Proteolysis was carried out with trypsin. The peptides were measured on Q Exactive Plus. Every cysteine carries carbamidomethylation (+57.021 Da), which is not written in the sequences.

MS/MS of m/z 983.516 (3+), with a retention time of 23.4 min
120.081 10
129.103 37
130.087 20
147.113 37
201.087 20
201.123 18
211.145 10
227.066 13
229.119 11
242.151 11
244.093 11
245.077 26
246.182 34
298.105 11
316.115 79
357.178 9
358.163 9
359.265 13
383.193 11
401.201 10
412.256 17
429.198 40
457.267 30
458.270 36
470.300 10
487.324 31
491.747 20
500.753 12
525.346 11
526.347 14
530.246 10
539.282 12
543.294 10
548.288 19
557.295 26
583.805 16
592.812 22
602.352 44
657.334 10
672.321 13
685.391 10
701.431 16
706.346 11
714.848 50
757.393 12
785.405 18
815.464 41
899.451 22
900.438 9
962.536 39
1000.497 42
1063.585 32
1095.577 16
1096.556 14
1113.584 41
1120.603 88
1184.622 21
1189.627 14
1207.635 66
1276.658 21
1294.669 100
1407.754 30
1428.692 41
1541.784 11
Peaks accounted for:
| m/z | ion |
|---|---|
| 147.113 | y(1) |
| 246.182 | y(2) |
| 359.265 | y(3) |
| 487.324 | y(4) |
| 602.352 | y(5) |
| 815.464 | y(7) |
| 962.536 | y(8) |
| 1063.585 | y(9) |
| 1120.603 | y(10) |
| 1207.635 | y(11) |
| 1294.669 | y(12) |
| 1407.754 | y(13) |
| 245.077 | b(2) |
| 316.115 | b(3) |
| 429.198 | b(4) |
| 557.295 | b(5) |
| 672.321 | b(6) |
| 785.405 | b(7) |
| 899.451 | b(8) |
| 1000.497 | b(9) |
| 500.753 | b(9)++ |
| 1113.584 | b(10) |
| 1184.622 | b(11) |
| 592.812 | b(11)++ |
| 657.334 | b(12)++ |
| 1428.692 | b(13) |
| 714.848 | b(13)++ |
| 1541.784 | b(14) |
| 129.103 | y(1)-H2O |
| 130.087 | y(1)-NH3 |
| 470.300 | y(4)-NH3 |
| 1189.627 | y(11)-H2O |
| 1276.658 | y(12)-H2O |
| 227.066 | b(2)-H2O |
| 298.105 | b(3)-H2O |
| 539.282 | b(5)-H2O |
| 491.747 | b(9)-H2O++ |
| 1095.577 | b(10)-H2O |
| 1096.556 | b(10)-NH3 |
| 548.288 | b(10)-H2O++ |
| 583.805 | b(11)-H2O++ |
| 401.201 | a(4) |
| 201.087 | internal-AE |
| 201.123 | internal-LS |
| 229.119 | internal-DL |
| 242.151 | internal-QI |
| 244.093 | internal-DQ |
| 357.178 | internal-DQI |
| 358.163 | internal-EDL |
| 120.081 | imm. F |
Call: EDALKDLNTLAEDLLSSGTFNVDQIVK
Confidence: 90%
Could also be: nothing close
Mods: none; Monoisotopic mass: 2947.5026 Da; Intensity explained: 87%; Precursor neutral mass: 2947.526 Da; Order taken from the database: E1-D2, N21-V22